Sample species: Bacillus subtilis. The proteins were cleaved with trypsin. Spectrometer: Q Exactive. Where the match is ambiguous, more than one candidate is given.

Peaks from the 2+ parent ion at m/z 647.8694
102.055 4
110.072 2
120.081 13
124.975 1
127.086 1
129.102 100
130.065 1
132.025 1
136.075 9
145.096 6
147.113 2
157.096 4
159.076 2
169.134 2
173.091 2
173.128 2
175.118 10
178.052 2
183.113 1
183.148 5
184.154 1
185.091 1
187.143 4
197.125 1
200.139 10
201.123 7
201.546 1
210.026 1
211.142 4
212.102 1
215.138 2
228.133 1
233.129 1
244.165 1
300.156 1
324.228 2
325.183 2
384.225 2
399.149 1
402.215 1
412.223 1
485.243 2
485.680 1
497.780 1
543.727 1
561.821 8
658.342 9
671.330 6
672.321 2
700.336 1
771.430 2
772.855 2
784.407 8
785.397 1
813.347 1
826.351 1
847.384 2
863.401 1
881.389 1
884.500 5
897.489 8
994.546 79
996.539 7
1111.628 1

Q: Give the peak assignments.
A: 120.081 F immonium, 136.075 Y immonium, 145.096 a2, 173.091 b2, 175.118 y1, 183.148 PI-CO internal, 184.154 PI-CO internal isotope, 200.139 AK internal, 211.142 PI internal, 324.228 PII internal, 485.243 y3, 497.780 y7++, 561.821 y8++, 671.330 y4, 784.407 y5, 897.489 y6, 994.546 y7

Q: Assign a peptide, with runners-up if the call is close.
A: {"TAKPIIWFYR": "99%"}